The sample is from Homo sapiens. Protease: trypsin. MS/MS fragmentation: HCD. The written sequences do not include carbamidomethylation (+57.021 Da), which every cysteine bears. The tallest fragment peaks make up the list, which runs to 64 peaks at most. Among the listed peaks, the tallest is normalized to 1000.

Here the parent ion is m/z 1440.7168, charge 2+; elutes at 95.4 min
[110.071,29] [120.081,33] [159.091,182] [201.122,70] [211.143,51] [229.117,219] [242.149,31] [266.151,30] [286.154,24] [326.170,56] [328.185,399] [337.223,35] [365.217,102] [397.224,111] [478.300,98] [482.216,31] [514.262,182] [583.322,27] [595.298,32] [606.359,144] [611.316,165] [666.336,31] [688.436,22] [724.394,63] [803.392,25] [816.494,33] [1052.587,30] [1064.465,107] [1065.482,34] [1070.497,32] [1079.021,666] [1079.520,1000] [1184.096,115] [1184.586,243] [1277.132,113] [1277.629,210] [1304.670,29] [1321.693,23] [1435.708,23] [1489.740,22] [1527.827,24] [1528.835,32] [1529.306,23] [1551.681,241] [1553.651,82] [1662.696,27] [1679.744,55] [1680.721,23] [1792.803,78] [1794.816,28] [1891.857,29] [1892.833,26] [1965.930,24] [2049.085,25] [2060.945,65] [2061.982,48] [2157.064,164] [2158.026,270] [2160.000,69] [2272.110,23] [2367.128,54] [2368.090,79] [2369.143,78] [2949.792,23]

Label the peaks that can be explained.
482.216 y_3 +FCR, 595.298 y_4 +L, 666.336 y_5 +A, 803.392 y_6 +H, 1064.465 y_8 +TC, 1551.681 y_12, 1679.744 y_13 +Q, 1792.803 y_14 +L, 1891.857 y_15 +V, 2157.064 y_18 +PPA, 1079.021 y_18++, 2367.128 y_20 +PL, 1184.096 y_20++, 1277.132 y_21++ +W, 229.117 b_2 +DL, 328.185 b_3 +V, 514.262 b_4 +W, 611.316 b_5 +P, 724.394 b_6 +L, 1662.696 y_13-NH3, 1070.497 y_18-NH3++, 201.122 a_2, 583.322 a_5, 211.143 int PL, 242.149 int LQ, 266.151 int PPA, 286.154 int VW, 365.217 int PPAV, 397.224 int WPL, 478.300 int PPAVL, 606.359 int PPAVLQ, 110.071 imm H, 120.081 imm F, 159.091 imm W, 1079.520 y_18++ M+1, 1277.629 y_21++ M+1

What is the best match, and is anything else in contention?
* DLVWPLPPAVLQPFQDTCHALFCR - secure

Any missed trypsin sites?
No missed sites.